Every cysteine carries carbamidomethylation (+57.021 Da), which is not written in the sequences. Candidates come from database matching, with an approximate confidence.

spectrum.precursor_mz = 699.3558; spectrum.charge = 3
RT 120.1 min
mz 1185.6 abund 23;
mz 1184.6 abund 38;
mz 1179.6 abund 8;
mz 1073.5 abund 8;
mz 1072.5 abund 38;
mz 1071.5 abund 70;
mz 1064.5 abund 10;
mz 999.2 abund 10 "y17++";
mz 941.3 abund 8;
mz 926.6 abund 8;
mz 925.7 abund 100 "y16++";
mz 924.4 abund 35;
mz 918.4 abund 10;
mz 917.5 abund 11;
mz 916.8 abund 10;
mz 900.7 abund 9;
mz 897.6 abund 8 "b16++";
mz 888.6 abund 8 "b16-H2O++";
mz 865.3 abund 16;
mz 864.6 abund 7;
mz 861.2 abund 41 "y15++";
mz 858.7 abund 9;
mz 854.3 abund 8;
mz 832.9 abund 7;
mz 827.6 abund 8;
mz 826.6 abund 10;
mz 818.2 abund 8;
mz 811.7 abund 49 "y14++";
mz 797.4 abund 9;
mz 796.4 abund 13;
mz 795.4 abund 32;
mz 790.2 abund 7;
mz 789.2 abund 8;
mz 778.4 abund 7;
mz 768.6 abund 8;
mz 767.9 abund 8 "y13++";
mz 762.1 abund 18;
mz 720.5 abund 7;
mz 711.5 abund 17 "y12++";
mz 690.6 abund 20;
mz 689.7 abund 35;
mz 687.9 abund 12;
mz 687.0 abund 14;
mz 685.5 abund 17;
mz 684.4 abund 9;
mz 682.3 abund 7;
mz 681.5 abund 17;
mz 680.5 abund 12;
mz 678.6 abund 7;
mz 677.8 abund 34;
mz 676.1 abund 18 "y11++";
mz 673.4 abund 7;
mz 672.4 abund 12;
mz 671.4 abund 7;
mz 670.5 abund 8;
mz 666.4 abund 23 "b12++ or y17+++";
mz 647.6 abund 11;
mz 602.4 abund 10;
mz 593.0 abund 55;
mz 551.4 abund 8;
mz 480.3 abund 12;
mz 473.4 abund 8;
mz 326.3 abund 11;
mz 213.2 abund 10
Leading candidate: VFEVSLADLQNDEVSFRK
Estimated probability: 0.90
Runners-up: none
Modifications: none
Theoretical neutral mass: 2095.0586 Da
Matched intensity: 26%
Bonds covered: 8 of 17
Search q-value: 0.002
Precursor neutral mass: 2095.046 Da

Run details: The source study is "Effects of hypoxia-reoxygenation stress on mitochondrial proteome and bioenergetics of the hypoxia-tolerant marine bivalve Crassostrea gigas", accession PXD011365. Species sampled: Magallana gigas. The study asks how hypoxia-reoxygenation stress changes mitochondrial function and the mitochondrial proteome and phosphoproteome of the hypoxia-tolerant Pacific oyster. Gill mitochondria from oysters exposed to normoxia (control), 24 h hypoxia, or hypoxia followed by 1 h reoxygenation were analysed. Total mitochondrial proteome (n=3 per condition) and phosphoprotein-enriched fractions (n=5 per condition) were measured. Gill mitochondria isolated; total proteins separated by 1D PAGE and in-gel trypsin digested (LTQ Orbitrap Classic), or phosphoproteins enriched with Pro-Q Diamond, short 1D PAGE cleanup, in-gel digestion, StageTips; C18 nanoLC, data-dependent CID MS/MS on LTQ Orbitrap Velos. Experimental condition: material: gill mitochondria; extract: phosphoprotein-enriched mitochondrial proteins. Cleaved with trypsin. Fragmented by CID. Fragments were measured at unit resolution, so match them within 0.5 m/z.